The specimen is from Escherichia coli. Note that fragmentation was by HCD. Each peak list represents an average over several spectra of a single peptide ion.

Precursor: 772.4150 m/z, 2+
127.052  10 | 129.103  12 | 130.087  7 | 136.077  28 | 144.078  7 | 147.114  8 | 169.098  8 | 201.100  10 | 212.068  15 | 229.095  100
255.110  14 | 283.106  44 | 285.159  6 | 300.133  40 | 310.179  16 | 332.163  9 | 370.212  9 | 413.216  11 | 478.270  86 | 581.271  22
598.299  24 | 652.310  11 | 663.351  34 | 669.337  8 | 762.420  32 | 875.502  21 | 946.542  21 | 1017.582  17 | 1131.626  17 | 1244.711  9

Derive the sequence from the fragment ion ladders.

The neutral mass of the precursor (m/z 772.4150, 2+) is 1542.815 Da.

y-ion ladder, read starting at the C-terminus, from H2O plus a proton (19.018):
y1 147.114: +128.096 = K
y2 310.179: +163.065 = Y
y4 478.270: +168.091 = possibly A + P
y6 663.351: +185.081 = possibly A + N, or G + Q
y7 762.420: +99.069 = V
y8 875.502: +113.082 = L/I
y9 946.542: +71.040 = A
y10 1017.582: +71.040 = A
y11 1131.626: +114.044 = N
y12 1244.711: +113.085 = L/I
The gap from the last y ion to the whole peptide (MH+) is 299.11, which corresponds to a gap, not read here

From the N-terminus, the b series, with one proton (1.007) as its origin:
b2 229.095: +228.088 = possibly M + P, or N + N
b3 300.133: +71.038 = A
b4 413.216: +113.083 = L/I
b6 598.299: +185.083 = possibly A + N, or G + Q
b7 669.337: +71.038 = A

Sequence with mass gaps: <228.088>ALNAALV<185.081><168.091>YK. Any L could be I.

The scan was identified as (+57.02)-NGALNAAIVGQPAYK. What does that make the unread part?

228.088: (+57.02)-NG, 228.086 by calculation
185.081: GQ, 185.080 by calculation
168.091: PA, 168.090 by calculation
Total: 1542.815 Da calculated, 1542.815 Da from the precursor.

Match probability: 0.99
Ions assigned:
  129.103 y1-H2O
  130.087 y1-NH3
  136.077 Y immonium
  144.078 a1
  147.114 y1
  169.098 int(PA)
  201.100 a2
  212.068 b2-NH3
  229.095 b2
  283.106 b3-NH3
  285.159 int(VGQ)
  300.133 b3
  310.179 y2
  332.163 int(PAY)
  370.212 int(ALNA)
  413.216 b4
  478.270 y4
  581.271 b6-NH3
  598.299 b6
  652.310 b7-NH3
  663.351 y6
  669.337 b7
  762.420 y7
  875.502 y8
  946.542 y9
  1017.582 y10
  1131.626 y11
  1244.711 y12